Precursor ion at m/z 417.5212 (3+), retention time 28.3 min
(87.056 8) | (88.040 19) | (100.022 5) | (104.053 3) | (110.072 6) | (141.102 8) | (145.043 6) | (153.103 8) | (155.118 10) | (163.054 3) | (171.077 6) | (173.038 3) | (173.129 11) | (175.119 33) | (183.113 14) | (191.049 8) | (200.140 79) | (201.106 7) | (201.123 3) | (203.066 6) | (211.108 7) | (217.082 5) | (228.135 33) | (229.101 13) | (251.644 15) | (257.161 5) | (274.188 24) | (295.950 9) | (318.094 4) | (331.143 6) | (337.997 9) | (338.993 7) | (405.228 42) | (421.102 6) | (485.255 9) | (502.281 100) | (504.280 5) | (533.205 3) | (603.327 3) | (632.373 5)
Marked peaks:
- 175.119: y1
- 274.188: y2
- 405.228: y3
- 502.281: y4
- 251.644: y4^2
- 603.327: y5
- 228.135: b2
- 331.143: b3
- 533.205: b5
- 257.161: y2-NH3
- 485.255: y4-NH3
- 211.108: b2-NH3
- 87.056: a1
- 200.140: a2
- 163.054: int(CS-CO)
- 173.038: int(CS-H2O)
- 191.049: int(CS)
- 201.106: int(PM-CO)
- 203.066: int(SD)
- 217.082: int(DT)
- 229.101: int(PM)
- 318.094: int(SDD)
- 421.102: int(CSDD)
- 88.040: Imm-D
- 104.053: Imm-M
Candidates, best first:
- NLCSDDTPMVR, 0.99
Modifications: none
Elemental formula: C49H83N15O19S2
Theoretical neutral mass: 1249.5431 Da
Mass error: -1.1 ppm
Matched intensity: 80%
Taxon: Mus musculus
Neutral mass: 1249.542 Da
Order not shown by the fragments: N1-L2, S4-D5

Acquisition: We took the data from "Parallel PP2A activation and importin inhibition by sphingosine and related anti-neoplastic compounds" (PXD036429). The sample is from Mus musculus. Conditions of this sample: material: recombinant PPP2R1A protein; treatment: 893-diazirine UV crosslinking; dose: 10 µM probe. The digest was prepared with trypsin. The peptide ions were fragmented by HCD; the mass spectrometer was Q Exactive HF.